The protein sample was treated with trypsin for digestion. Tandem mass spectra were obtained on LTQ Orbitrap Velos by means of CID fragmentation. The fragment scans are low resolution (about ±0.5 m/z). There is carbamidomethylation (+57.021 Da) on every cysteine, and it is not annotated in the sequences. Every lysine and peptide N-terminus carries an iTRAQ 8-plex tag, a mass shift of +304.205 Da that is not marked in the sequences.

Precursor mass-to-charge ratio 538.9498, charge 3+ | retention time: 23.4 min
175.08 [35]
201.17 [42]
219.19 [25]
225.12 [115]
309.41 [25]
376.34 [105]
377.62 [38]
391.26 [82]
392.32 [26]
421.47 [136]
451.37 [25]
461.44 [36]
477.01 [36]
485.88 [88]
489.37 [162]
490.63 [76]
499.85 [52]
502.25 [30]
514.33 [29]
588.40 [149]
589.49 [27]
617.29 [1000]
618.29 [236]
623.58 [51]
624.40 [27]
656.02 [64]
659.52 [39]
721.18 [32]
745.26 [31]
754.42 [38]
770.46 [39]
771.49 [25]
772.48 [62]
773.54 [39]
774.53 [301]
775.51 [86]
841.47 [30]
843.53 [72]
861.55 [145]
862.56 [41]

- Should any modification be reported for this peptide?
  None to report.

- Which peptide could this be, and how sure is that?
  - ALVADSHPESER, 0.99

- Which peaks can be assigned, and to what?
  617.29 y5
774.53 b5
618.29 y5 isotope
489.37 b2
588.40 b3
861.55 b6
421.47 y7++
376.34 b1
775.51 b5 isotope
391.26 y3
843.53 b6-H2O
499.85 b7++
862.56 b6 isotope
659.52 b4
754.42 y6
461.44 a2
175.08 y1
841.47 y7
502.25 y4-H2O
514.33 y9++
589.49 b3 isotope
392.32 y3 isotope